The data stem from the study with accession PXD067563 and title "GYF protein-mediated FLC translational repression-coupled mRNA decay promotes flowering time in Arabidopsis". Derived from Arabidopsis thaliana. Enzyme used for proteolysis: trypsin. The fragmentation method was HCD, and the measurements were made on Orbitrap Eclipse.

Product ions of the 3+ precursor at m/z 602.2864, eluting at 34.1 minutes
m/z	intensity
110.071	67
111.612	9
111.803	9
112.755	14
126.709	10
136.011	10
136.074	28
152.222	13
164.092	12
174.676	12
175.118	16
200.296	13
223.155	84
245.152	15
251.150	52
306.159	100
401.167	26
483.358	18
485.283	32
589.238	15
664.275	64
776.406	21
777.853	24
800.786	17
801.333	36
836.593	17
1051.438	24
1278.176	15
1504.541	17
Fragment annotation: 175.118 -> y1 | 306.159 -> y2 | 664.275 -> y6 | 801.333 -> y7 | 401.167 -> y7 2+ | 1051.438 -> y9 | 777.853 -> y13 2+ | 251.150 -> b2 | 589.238 -> y5-H2O | 223.155 -> a2 | 110.071 -> immonium H | 136.074 -> immonium Y
Proposed sequence: HIVQLYSYHGGEDMR
Reliability: good
Modifications: none | Intensity explained: 68% | Bond coverage: 6 of 14 | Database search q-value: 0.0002